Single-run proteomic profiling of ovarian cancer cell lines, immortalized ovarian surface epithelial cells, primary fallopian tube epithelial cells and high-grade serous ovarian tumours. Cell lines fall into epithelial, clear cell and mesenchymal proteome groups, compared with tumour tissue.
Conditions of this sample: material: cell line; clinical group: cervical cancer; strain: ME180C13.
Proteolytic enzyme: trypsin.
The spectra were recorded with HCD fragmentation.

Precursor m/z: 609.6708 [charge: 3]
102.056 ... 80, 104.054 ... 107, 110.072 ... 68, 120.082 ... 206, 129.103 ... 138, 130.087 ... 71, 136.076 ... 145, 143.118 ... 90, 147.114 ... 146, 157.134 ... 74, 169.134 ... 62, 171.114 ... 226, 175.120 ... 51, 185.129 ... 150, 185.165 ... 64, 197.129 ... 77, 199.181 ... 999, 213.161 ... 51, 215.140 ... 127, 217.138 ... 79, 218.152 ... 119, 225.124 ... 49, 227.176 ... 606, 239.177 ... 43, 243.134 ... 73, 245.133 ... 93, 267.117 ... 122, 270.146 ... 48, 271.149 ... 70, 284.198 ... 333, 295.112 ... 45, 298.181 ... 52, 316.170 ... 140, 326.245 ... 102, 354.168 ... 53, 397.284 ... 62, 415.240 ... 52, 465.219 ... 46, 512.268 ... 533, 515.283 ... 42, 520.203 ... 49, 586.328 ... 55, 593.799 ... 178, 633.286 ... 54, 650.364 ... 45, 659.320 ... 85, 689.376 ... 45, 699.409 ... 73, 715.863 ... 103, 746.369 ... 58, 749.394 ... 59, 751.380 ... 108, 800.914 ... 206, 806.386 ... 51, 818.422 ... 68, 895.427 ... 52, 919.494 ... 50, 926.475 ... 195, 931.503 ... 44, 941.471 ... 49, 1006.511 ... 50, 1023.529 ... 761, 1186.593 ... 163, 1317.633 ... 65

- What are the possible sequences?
  * LIVALMYPPYRYEAK: very high

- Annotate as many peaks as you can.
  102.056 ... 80 [immonium E], 104.054 ... 107 [immonium M], 110.072 ... 68 [unassigned], 120.082 ... 206 [unassigned], 129.103 ... 138 [y1-H2O], 130.087 ... 71 [y1-NH3], 136.076 ... 145 [immonium Y], 143.118 ... 90 [int. VA-CO], 147.114 ... 146 [y1], 157.134 ... 74 [int. AL-CO], 169.134 ... 62 [unassigned], 171.114 ... 226 [int. VA], 175.120 ... 51 [unassigned], 185.129 ... 150 [int. AL], 185.165 ... 64 [int. IV-CO], 197.129 ... 77 [unassigned], 199.181 ... 999 [a2], 213.161 ... 51 [int. IV], 215.140 ... 127 [unassigned], 217.138 ... 79 [int. LM-CO], 218.152 ... 119 [y2], 225.124 ... 49 [unassigned], 227.176 ... 606 [b2], 239.177 ... 43 [unassigned], 243.134 ... 73 [unassigned], 245.133 ... 93 [int. LM], 267.117 ... 122 [int. MY-CO], 270.146 ... 48 [unassigned], 271.149 ... 70 [unassigned], 284.198 ... 333 [int. IVA], 295.112 ... 45 [int. MY], 298.181 ... 52 [unassigned], 316.170 ... 140 [int. ALM], 326.245 ... 102 [b3], 354.168 ... 53 [unassigned], 397.284 ... 62 [b4], 415.240 ... 52 [int. VALM], 465.219 ... 46 [unassigned], 512.268 ... 533 [y8^2], 515.283 ... 42 [unassigned], 520.203 ... 49 [unassigned], 586.328 ... 55 [unassigned], 593.799 ... 178 [y9^2], 633.286 ... 54 [unassigned], 650.364 ... 45 [b11-H2O^2], 659.320 ... 85 [y10^2], 689.376 ... 45 [unassigned], 699.409 ... 73 [unassigned], 715.863 ... 103 [y11^2], 746.369 ... 58 [unassigned], 749.394 ... 59 [unassigned], 751.380 ... 108 [y12^2], 800.914 ... 206 [y13^2], 806.386 ... 51 [int. PPYRYE], 818.422 ... 68 [unassigned], 895.427 ... 52 [unassigned], 919.494 ... 50 [unassigned], 926.475 ... 195 [y7], 931.503 ... 44 [unassigned], 941.471 ... 49 [unassigned], 1006.511 ... 50 [y8-NH3], 1023.529 ... 761 [y8], 1186.593 ... 163 [y9], 1317.633 ... 65 [y10]

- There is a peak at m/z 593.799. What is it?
  The ion observed at m/z 593.799 is y9^2. It represents the last 9 residues (YPPYRYEAK), charge 2+.

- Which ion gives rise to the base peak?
  The peak at m/z 199.181 comes from a2, that is, the first 2 residues (LI), charge 1+, minus CO.